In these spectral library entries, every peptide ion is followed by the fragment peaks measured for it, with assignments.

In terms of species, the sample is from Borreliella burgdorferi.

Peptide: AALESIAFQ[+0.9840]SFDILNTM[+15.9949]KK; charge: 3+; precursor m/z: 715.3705
110.071	14	?
115.087	18	a2+
120.081	81	F immonium
129.102	100	y1-H2O+
130.086	15	y1-NH3+
136.076	39	?
143.082	27	b2+
147.113	32	y1+
157.097	13	?
157.134	15	?
167.082	12	?
173.128	34	?
175.119	16	?
178.210	34	?
185.092	16	?
185.129	16	?
191.118	16	?
198.088	15	?
199.071	12	?
201.124	37	?
211.145	12	?
213.160	12	?
215.139	25	?
217.082	18	?
227.103	16	?
228.134	16	?
229.119	13	?
243.134	29	?
256.166	17	b3+
272.161	17	int. SIA
275.208	15	y2+
277.118	15	?
280.166	21	?
298.177	14	?
312.156	26	int. LES-H2O
330.167	14	int. LES
331.166	18	?
402.204	12	?
519.290	30	?
523.293	12	y4+
637.337	17	y5+
744.877	13	y12++
746.419	14	?
748.394	12	y13-CH4SO++
750.417	21	y6+
751.411	15	y6+ 13C
780.395	19	y13++
863.505	14	y7+
880.952	15	?
914.531	13	y8-CH4SO+
978.461	22	?
1004.506	17	?
1019.508	19	b10+
1028.421	17	?
1125.604	13	y9+
1132.593	14	?
1148.628	18	y10-CH4SO+
1204.551	12	?
1212.632	26	y10+
1277.675	15	y11-CH4SO+
1341.671	17	y11+
1424.737	17	y12-CH4SO+
1488.744	15	y12+
1559.784	14	y13+
Confidence: very strong

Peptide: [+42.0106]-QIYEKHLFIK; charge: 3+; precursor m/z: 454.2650
69.071	2	?
72.082	7	?
84.046	7	E-H2O immonium
84.082	10	K-NH3 immonium
86.098	100	L/I immonium
101.072	5	Q immonium
102.057	6	E immonium
120.082	18	F immonium
129.104	15	y1-H2O+
130.051	2	?
130.088	7	y1-NH3+
136.077	5	Y immonium
147.114	14	y1+
148.062	2	?
157.135	92	?
169.063	2	?
173.130	2	?
175.121	4	?
185.130	12	?
187.073	3	?
201.125	3	?
208.942	2	?
215.141	3	?
223.110	4	?
230.116	2	?
233.167	2	?
242.188	2	y2-H2O+
260.200	8	y2+
261.161	2	?
277.121	3	?
284.163	2	b2+
294.185	8	?
298.106	6	?
299.138	2	?
316.117	9	?
334.142	6	?
384.181	2	?
399.171	2	?
407.270	6	y3+
412.223	2	?
417.181	1	?
435.189	2	?
445.173	2	?
463.185	2	?
494.296	1	?
593.335	4	?
595.346	3	?
704.365	3	b5+
705.377	2	b5+ 13C
706.390	1	b5+ 13C2
722.381	6	?
723.394	3	?
Confidence: very strong

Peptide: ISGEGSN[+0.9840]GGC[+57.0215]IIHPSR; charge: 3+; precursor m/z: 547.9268
102.055	14	E immonium
110.072	11	H immonium
129.103	68	?
130.087	15	?
136.076	9	?
141.066	5	?
145.061	12	int. SG
147.113	19	?
157.134	43	?
159.077	9	int. GE-CO
159.113	9	?
173.129	25	a2+
175.119	10	y1+
185.129	20	?
187.072	18	int. GE
201.124	21	b2+
228.135	5	?
235.120	9	int. HP
240.135	11	b3-H2O+
242.187	8	?
244.094	6	int. GEG
246.182	5	?
258.146	6	b3+
274.104	11	int. SGE
278.114	6	?
299.173	6	?
359.205	100	y3+
441.738	5	y7++
470.247	6	y8++
496.264	73	y4+
498.758	23	y9++
503.194	6	?
512.789	5	?
520.315	5	?
526.781	12	?
556.271	26	y10++
599.788	14	y11++
609.349	35	y5+
618.384	6	?
628.298	25	y12++
716.325	5	?
721.330	11	y14++
722.433	18	y6+
737.323	7	?
753.339	5	?
755.844	7	y15-H2O++
764.848	19	y15++
773.365	5	?
779.432	6	?
797.443	51	?
805.458	10	?
852.413	8	?
882.464	8	y7+
893.474	6	?
894.462	8	?
897.391	11	?
911.486	43	?
939.485	15	y8+
996.507	27	y9+
1083.453	8	?
1111.533	34	y10+
1170.487	9	?
1198.565	7	y11+
1255.587	12	y12+
Confidence: very strong

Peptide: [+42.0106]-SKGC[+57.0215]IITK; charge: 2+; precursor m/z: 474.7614
84.045	10	?
84.081	35	K-NH3 immonium
86.097	100	L/I immonium
87.055	8	?
102.055	9	a1+
110.072	9	?
115.087	6	?
120.081	38	?
129.103	60	y1-H2O+
130.087	21	y1-NH3+
131.082	18	?
136.076	37	?
147.113	41	y1+
157.134	34	?
159.077	16	?
171.150	39	?
173.129	8	?
175.119	9	?
185.129	10	?
187.145	8	?
197.129	10	?
199.145	16	?
201.124	10	?
204.135	9	?
215.140	12	?
218.151	6	?
228.135	5	?
235.109	11	?
235.145	7	?
249.161	6	?
258.146	8	b2+
260.198	32	?
261.158	8	?
262.087	6	?
273.120	5	?
280.167	8	?
310.214	8	?
315.168	7	b3+
327.204	12	?
331.236	7	?
344.184	7	?
361.247	15	y3+
362.206	6	?
386.206	10	?
388.200	21	?
404.228	6	?
406.211	6	?
420.190	6	?
431.308	14	?
456.321	9	y4-H2O+
457.282	9	?
459.296	12	?
505.280	8	?
519.296	5	?
532.312	10	?
533.275	9	?
603.350	16	?
617.330	6	y5-NH3+
687.362	18	?
691.382	17	y6+
750.420	51	?
764.399	12	?
790.452	6	?
863.505	20	?
Confidence: strong